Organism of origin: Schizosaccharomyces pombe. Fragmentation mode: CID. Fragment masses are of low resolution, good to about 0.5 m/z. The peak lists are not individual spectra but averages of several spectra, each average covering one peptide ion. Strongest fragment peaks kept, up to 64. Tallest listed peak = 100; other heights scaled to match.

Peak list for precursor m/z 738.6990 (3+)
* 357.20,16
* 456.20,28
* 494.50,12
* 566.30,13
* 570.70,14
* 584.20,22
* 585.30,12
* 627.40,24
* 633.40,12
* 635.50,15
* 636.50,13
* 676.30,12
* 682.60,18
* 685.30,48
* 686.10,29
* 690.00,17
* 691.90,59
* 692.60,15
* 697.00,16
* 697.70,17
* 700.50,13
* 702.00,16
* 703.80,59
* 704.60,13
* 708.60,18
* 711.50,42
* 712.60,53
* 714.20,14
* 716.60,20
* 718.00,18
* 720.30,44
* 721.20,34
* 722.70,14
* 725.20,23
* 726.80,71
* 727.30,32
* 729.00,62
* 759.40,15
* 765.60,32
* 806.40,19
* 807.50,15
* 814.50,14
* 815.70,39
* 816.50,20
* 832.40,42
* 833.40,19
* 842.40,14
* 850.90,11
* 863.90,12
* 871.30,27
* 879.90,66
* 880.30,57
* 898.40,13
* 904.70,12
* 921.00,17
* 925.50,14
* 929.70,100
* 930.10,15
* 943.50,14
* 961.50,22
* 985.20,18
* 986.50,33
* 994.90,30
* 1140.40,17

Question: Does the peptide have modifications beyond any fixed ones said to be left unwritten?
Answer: Negative.

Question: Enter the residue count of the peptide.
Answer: Length: 20 residues.

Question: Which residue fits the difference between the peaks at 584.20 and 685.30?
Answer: For a gap of 101.10, the match is threonine (T), with residue mass 101.05.

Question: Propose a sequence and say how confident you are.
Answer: IISAEGHDGFLLEFTQVNSH, probability 99%

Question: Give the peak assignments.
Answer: 357.20 [y3 or a4]; 456.20 [y4]; 570.70 [b11(2+)]; 584.20 [y5]; 627.40 [b12(2+)]; 685.30 [y6]; 691.90 [b13(2+)]; 765.60 [b14(2+)]; 815.70 [b15(2+)]; 832.40 [y7]; 833.40 [y7 M+1]; 850.90 [y15(2+)]; 879.90 [b16(2+)]; 929.70 [b17(2+)]; 961.50 [y8]; 986.50 [b18(2+)]; 994.90 [y18(2+)]

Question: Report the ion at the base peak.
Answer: Ion b17(2+) is the peak at m/z 929.70: the first 17 residues (IISAEGHDGFLLEFTQV), charge 2+.